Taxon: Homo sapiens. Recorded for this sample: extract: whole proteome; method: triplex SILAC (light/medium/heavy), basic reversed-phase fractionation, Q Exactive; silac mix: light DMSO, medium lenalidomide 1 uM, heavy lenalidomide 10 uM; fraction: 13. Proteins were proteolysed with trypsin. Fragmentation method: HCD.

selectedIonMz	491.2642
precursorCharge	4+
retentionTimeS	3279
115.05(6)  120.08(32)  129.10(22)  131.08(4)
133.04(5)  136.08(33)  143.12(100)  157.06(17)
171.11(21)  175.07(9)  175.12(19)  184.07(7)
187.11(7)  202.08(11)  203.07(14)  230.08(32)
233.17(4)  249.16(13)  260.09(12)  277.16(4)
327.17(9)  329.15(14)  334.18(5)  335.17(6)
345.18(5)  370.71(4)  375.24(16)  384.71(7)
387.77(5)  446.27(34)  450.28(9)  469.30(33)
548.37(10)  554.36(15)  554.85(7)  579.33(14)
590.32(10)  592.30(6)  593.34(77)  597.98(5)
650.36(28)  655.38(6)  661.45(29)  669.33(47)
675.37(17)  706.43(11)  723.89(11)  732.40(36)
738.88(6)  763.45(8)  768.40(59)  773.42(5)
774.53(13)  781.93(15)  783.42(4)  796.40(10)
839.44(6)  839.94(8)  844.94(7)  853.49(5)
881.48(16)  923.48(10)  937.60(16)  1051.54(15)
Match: AVNDVNGLKQC[Carbamidomethyl]LAEFKR (firm)
Modified residues: carbamidomethylation on C11 | Elemental formula: C84H140N26O26S | Calculated monoisotopic mass: 1961.0153 Da | Precursor error: +6.3 ppm | Share of listed intensity explained: 37% | Protein: Probable rRNA-processing protein EBP2 (EBNA1BP2, Q99848) | Position in protein: 46-62 | Taxon: Homo sapiens
Matched peaks:
imm. F 120.08
imm. C(cam) 133.04
a2 143.12
b2 171.11
y1 175.12
internal-VND 329.15
y3 450.28
y4 579.33
y9++ 590.32
y15+++ 597.98
y5 650.36
y11++ 675.37
y12-NH3++ 723.89
y12++ 732.40
y6 763.45
y13-NH3++ 773.42
y13++ 781.93
y14++ 839.44
y14++ iso1 839.94
y7 923.48
y8 1051.54